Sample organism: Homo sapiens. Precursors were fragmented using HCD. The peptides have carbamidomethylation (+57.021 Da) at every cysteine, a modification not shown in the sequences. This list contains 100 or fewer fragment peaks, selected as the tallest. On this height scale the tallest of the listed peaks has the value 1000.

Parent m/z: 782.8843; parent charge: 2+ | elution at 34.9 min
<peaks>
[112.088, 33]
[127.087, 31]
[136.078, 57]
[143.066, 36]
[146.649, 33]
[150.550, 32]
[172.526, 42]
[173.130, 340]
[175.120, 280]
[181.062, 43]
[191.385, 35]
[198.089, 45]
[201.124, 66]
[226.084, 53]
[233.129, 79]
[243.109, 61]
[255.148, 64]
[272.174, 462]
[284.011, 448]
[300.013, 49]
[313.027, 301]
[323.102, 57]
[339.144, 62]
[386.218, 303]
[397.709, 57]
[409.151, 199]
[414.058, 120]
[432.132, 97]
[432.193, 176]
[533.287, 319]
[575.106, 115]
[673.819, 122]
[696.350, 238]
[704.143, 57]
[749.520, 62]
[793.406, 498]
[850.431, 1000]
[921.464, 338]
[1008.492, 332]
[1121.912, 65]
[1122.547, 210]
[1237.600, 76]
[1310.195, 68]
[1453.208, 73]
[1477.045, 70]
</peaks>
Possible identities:
- TVQNNSAGPYFNPR [confident]
Mods: none; Explained intensity: 65%; Observed mass: 1563.754 Da
Peak assignments:
175.12: y1+
272.17: y2+
386.22: y3+
533.29: y4+
696.35: y5+
793.41: y6+
850.43: y7+
921.46: y8+
1008.49: y9+
1122.55: y10+
201.12: b2+
255.15: y2-NH3+
673.82: y12-H2O++
173.13: a2+
243.11: int(QN)
112.09: imm(R-NH3)
136.08: imm(Y)